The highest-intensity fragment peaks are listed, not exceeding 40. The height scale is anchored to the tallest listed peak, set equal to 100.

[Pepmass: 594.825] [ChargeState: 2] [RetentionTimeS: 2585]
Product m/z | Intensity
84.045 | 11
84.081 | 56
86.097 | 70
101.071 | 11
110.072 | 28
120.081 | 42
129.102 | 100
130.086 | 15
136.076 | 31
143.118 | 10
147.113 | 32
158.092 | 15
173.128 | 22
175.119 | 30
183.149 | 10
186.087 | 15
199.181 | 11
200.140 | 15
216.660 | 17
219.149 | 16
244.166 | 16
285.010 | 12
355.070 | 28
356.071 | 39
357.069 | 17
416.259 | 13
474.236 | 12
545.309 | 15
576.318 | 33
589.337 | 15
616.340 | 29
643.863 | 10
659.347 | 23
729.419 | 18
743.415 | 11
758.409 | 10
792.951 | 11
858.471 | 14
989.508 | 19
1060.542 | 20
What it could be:
* KAMEIAEALGR (prob. 99%)
Molecular formula: C50H89N15O16S
Calculated monoisotopic mass: 1187.6332 Da
Intensity explained: 35%
Cleavages seen: 8 of 10
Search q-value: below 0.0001
Neutral mass: 1187.635 Da
Order not shown by the fragments: A8-G10
Explained peaks:
- 84.045: imm E-18
- 84.081: imm K-17
- 86.097: imm L/I
- 158.092: y1-17
- 175.119: y1
- 200.140: b2
- 416.259: y4
- 545.309: y5
- 616.340: y6
- 729.419: y7
- 858.471: y8
- 989.508: y9
- 1060.542: y10

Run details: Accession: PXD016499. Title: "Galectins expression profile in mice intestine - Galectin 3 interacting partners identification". Source organism: Mus musculus. Conditions of this sample: strain: C57BL/6; material: jejunum enterocytes. Peptides were produced with trypsin as the protease. Precursors were fragmented using HCD.